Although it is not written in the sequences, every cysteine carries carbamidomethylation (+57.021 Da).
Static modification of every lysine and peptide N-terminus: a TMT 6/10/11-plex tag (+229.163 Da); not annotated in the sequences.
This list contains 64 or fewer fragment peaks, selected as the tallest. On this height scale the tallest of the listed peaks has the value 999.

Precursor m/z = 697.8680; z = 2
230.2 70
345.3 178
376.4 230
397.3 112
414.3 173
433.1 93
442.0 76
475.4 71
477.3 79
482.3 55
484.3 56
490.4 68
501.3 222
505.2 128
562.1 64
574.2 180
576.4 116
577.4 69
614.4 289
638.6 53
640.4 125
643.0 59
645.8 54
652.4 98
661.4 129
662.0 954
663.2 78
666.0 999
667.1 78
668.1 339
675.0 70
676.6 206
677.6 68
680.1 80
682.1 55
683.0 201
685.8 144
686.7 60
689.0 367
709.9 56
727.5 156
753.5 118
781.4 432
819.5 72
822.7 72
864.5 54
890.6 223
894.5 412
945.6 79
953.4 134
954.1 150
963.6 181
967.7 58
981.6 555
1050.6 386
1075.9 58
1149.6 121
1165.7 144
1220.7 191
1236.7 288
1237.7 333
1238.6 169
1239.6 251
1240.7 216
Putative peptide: DCYLLSPAAR
Estimated probability: 0.99
Next best: -
Elemental formula: C58[13C]4H100N15[15N]O18S; Monoisotopic mass: 1393.7227 Da; Explained intensity: 39%; Bonds covered: 8 of 9; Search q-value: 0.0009; Measured neutral mass: 1393.721 Da
Matched peaks: 345.3: b1 | 397.3: y4-NH3 | 414.3: y4 | 477.3: a2 | 484.3: y5-NH3 | 501.3: y5 | 505.2: b2 | 614.4: y6 | 640.4: a3 | 689.0: prec-H2O^2+ | 727.5: y7 | 753.5: a4 | 781.4: b4 | 890.6: y8 | 894.5: b5 | 963.6: b6-H2O | 981.6: b6 | 1050.6: y9 | 1149.6: b8 | 1220.7: b9

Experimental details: The sample was sourced from Homo sapiens. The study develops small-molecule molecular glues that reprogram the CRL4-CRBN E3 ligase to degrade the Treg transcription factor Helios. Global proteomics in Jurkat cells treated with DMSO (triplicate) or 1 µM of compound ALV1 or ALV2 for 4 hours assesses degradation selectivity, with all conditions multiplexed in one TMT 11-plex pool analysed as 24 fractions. Experimental condition: run type: fraction series; strain: Jurkat; material: cells; health: T-cell acute lymphoblastic leukemia cell line; time: 4 hours; tmt channels: vehicle (DMSO) x3, ALV1 1 µM, ALV2 1 µM; fraction: 22. Proteolysis was carried out with trypsin. Instrument: Orbitrap Fusion Lumos, CID. Low-resolution MS/MS; allow 0.5 m/z on fragment masses.